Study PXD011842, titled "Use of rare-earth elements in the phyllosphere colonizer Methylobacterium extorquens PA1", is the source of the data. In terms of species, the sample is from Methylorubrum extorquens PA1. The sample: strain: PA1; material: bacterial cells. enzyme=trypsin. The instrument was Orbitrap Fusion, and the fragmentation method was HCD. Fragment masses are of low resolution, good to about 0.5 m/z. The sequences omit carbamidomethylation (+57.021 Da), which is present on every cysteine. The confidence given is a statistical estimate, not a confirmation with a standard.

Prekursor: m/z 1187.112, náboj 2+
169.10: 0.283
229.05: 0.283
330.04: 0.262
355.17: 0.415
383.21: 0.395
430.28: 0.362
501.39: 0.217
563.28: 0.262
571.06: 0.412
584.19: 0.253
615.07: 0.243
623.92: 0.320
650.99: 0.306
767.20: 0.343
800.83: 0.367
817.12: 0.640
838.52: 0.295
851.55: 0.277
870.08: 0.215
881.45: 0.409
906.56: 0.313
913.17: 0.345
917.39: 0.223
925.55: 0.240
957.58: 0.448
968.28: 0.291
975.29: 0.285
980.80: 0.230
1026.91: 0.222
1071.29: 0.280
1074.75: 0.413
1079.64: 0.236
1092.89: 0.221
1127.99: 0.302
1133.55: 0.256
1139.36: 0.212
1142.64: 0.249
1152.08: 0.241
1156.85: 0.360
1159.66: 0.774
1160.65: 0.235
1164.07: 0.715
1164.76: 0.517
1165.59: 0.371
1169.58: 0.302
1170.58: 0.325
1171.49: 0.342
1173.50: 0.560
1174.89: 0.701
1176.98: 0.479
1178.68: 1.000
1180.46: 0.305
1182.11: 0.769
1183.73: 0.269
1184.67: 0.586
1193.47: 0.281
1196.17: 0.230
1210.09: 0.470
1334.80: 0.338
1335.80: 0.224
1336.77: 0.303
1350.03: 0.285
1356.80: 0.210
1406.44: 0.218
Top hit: AAVEEAPAWIGWEEAVAYLGLK (90%)
Mods: none; Calculated mass: 2372.2052 Da; Cleavages seen: 4 of 21; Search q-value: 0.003
Peak annotations:
169.10: 0.283 <unassigned>
229.05: 0.283 <unassigned>
330.04: 0.262 <unassigned>
355.17: 0.415 <unassigned>
383.21: 0.395 <unassigned>
430.28: 0.362 <y4>
501.39: 0.217 <unassigned>
563.28: 0.262 <unassigned>
571.06: 0.412 <b6>
584.19: 0.253 <unassigned>
615.07: 0.243 <unassigned>
623.92: 0.320 <unassigned>
650.99: 0.306 <unassigned>
767.20: 0.343 <unassigned>
800.83: 0.367 <unassigned>
817.12: 0.640 <unassigned>
838.52: 0.295 <unassigned>
851.55: 0.277 <unassigned>
870.08: 0.215 <unassigned>
881.45: 0.409 <unassigned>
906.56: 0.313 <unassigned>
913.17: 0.345 <unassigned>
917.39: 0.223 <unassigned>
925.55: 0.240 <b9>
957.58: 0.448 <unassigned>
968.28: 0.291 <unassigned>
975.29: 0.285 <unassigned>
980.80: 0.230 <unassigned>
1026.91: 0.222 <unassigned>
1071.29: 0.280 <unassigned>
1074.75: 0.413 <unassigned>
1079.64: 0.236 <unassigned>
1092.89: 0.221 <unassigned>
1127.99: 0.302 <unassigned>
1133.55: 0.256 <unassigned>
1139.36: 0.212 <unassigned>
1142.64: 0.249 <y21-H2O²⁺>
1152.08: 0.241 <y21²⁺>
1156.85: 0.360 <unassigned>
1159.66: 0.774 <unassigned>
1160.65: 0.235 <unassigned>
1164.07: 0.715 <unassigned>
1164.76: 0.517 <unassigned>
1165.59: 0.371 <unassigned>
1169.58: 0.302 <unassigned>
1170.58: 0.325 <unassigned>
1171.49: 0.342 <unassigned>
1173.50: 0.560 <unassigned>
1174.89: 0.701 <unassigned>
1176.98: 0.479 <unassigned>
1178.68: 1.000 <unassigned>
1180.46: 0.305 <unassigned>
1182.11: 0.769 <unassigned>
1183.73: 0.269 <unassigned>
1184.67: 0.586 <unassigned>
1193.47: 0.281 <unassigned>
1196.17: 0.230 <unassigned>
1210.09: 0.470 <unassigned>
1334.80: 0.338 <unassigned>
1335.80: 0.224 <unassigned>
1336.77: 0.303 <unassigned>
1350.03: 0.285 <unassigned>
1356.80: 0.210 <unassigned>
1406.44: 0.218 <unassigned>